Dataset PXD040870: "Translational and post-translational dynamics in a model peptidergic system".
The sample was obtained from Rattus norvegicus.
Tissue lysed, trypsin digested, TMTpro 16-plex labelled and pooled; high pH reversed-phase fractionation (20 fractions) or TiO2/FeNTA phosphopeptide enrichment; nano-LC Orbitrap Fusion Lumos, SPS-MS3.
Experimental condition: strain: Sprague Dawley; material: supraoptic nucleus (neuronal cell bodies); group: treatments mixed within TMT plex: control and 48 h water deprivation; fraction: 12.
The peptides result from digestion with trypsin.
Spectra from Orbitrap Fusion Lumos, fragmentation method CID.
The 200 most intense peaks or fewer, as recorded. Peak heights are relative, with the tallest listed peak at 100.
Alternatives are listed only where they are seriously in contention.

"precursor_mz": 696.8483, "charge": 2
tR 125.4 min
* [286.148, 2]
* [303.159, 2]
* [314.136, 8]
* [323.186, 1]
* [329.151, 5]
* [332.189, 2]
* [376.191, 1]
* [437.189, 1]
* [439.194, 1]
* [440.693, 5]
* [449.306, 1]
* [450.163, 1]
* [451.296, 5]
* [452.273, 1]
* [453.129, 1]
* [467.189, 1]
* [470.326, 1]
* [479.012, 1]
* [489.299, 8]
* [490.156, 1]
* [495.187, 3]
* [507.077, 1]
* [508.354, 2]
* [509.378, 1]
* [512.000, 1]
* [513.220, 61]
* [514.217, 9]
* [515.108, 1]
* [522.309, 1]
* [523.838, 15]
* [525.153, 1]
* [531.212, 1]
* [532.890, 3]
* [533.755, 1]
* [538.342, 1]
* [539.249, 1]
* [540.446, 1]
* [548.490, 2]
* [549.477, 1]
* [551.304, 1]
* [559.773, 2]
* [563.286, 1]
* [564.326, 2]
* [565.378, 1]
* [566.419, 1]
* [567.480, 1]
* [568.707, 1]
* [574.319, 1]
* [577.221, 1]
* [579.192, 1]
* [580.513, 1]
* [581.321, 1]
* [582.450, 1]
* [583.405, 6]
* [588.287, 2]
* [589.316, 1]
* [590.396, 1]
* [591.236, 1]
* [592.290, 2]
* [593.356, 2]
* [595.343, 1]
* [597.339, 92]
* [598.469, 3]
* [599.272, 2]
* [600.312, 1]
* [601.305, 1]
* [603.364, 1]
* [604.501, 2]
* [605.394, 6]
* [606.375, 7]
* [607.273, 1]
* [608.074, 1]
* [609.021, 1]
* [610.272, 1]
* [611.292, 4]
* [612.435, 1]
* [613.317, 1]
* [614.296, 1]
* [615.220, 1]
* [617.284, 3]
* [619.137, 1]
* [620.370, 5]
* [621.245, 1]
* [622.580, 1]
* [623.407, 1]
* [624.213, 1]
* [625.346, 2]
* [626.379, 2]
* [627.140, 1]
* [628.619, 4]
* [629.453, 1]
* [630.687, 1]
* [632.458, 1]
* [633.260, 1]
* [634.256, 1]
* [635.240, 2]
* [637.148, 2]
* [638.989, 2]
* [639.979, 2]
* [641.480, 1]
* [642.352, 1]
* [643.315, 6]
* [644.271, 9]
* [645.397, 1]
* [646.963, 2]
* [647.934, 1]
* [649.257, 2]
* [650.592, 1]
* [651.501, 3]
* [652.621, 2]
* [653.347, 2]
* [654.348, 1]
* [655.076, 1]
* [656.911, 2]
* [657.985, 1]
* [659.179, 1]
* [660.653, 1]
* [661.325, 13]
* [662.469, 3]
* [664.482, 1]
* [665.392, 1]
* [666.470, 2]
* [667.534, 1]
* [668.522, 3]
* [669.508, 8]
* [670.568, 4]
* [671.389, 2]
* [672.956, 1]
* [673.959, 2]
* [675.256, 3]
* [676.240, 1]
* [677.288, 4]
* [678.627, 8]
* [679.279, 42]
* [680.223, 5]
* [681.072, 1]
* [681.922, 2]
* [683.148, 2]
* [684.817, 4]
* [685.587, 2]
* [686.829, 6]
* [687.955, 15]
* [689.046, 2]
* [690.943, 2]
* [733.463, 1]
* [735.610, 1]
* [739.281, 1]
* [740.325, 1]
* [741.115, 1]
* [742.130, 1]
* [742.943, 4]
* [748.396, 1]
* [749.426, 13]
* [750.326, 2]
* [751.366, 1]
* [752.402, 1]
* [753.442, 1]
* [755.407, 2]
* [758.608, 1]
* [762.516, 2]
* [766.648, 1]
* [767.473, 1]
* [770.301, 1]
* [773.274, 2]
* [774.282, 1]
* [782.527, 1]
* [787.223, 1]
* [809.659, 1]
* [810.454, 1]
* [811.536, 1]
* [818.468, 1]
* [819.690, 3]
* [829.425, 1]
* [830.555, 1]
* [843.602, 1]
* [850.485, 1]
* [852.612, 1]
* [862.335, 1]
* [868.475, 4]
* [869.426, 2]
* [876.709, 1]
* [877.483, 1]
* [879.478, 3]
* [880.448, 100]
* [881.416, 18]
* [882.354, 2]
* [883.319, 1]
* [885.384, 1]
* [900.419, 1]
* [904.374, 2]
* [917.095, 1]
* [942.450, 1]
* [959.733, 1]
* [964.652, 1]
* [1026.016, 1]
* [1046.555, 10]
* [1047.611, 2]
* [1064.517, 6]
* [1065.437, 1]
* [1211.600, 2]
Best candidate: [TMTpro]-AIMEMPSFY
Estimated confidence: confident, 99%
Next best: n/a
Calculated monoisotopic mass: 1391.6790 Da; Mass error: +2.2 ppm; Intensity explained: 30%; Taxon: Rattus norvegicus; Precursor neutral mass: 1391.682 Da; Stretches of unproven order: A1-I2, P6-S7
Peak labels: [(329.15, "y2"), (513.22, "y4"), (644.27, "y5"), (904.37, "y7"), (620.37, "b3"), (749.43, "b4"), (880.45, "b5"), (1064.52, "b7"), (1211.60, "b8"), (1046.56, "b7-H2O"), (514.22, "y4 iso1")]